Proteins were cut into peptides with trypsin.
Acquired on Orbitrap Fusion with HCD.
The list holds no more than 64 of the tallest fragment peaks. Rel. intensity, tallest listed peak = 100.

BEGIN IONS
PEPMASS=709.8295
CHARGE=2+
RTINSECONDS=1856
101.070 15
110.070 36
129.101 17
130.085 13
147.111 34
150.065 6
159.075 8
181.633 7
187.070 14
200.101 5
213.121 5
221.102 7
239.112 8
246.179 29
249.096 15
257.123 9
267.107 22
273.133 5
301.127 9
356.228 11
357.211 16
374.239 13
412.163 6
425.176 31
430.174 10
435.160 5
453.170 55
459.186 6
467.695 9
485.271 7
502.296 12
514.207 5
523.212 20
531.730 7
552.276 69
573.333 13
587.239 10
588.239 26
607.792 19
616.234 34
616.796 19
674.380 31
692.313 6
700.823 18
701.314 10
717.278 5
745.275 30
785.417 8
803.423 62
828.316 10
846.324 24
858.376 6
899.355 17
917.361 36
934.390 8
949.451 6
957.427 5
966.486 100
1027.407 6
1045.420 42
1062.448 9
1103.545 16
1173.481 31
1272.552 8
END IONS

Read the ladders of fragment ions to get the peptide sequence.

Neutral precursor mass: 1417.644 Da, from m/z 709.8295 at charge 2+.

From the C-terminus, the y series, with water plus one proton (19.018) as its origin:
y1 147.111: +128.093 = K
y2 246.179: +99.068 = V
y3 374.239: +128.060 = Q
y4 502.296: +128.057 = Q
y5 573.333: +71.037 = A
y6 674.380: +101.047 = T
y7 803.423: +129.043 = E
y8 966.486: +163.063 = Y
y9 1103.545: +137.059 = H
Remaining mass between the last y ion and MH+: 315.11 = tentatively E + W, order unknown

b series | from N-terminus | start H+ (1.007):
b(n) 187.070: +186.063 = tentatively W, or A + D, or E + G, order unknown
b(n) 453.170: +266.100 = tentatively E + H, order unknown
b(n) 616.234: +163.064 = Y
b(n) 745.275: +129.041 = E
b(n) 846.324: +101.049 = T
b(n) 917.361: +71.037 = A
b(n) 1045.420: +128.059 = Q
b(n) 1173.481: +128.061 = Q
b(n) 1272.552: +99.071 = V
MH+ minus water minus the last b ion: 128.09 = K

The complement of y 1103.545 lies 129.04 from b 187.070: E

From these steps alone: [gap 186.063]EHYETAQQVK.

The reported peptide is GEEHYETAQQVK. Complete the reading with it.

GE weighs 186.064, for the gap of 186.063.
Total: 1417.647 Da calculated, 1417.644 Da from the precursor.

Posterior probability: 0.99
Fragment matches: 101.070 = immonium Q, 110.070 = immonium H, 129.101 = y(1)-H2O, 130.085 = y(1)-NH3, 147.111 = y(1), 159.075 = a(2), 187.070 = b(2), 200.101 = int. AQ, 239.112 = int. EH-CO, 246.179 = y(2), 249.096 = int. EH-H2O, 257.123 = int. QQ, 267.107 = int. EH, 273.133 = int. HY-CO, 301.127 = int. HY, 356.228 = y(3)-H2O, 357.211 = y(3)-NH3, 374.239 = y(3), 412.163 = int. EHY-H2O, 425.176 = a(4), 430.174 = int. EHY, 435.160 = b(4)-H2O, 453.170 = b(4), 459.186 = b(8)²⁺, 485.271 = y(4)-NH3, 502.296 = y(4), 514.207 = b(9)-H2O²⁺, 523.212 = b(9)²⁺, 552.276 = y(9)²⁺, 573.333 = y(5), 587.239 = b(10)²⁺, 588.239 = a(5), 607.792 = y(10)-H2O²⁺, 616.234 = b(5), 616.796 = y(10)²⁺, 674.380 = y(6), 700.823 = precursor-H2O²⁺, 701.314 = precursor-NH3²⁺, 717.278 = a(6), 745.275 = b(6), 785.417 = y(7)-H2O, 803.423 = y(7), 828.316 = b(7)-H2O, 846.324 = b(7), 899.355 = b(8)-H2O, 917.361 = b(8), 949.451 = y(8)-NH3, 966.486 = y(8), 1027.407 = b(9)-H2O, 1045.420 = b(9), 1103.545 = y(9), 1173.481 = b(10), 1272.552 = b(11)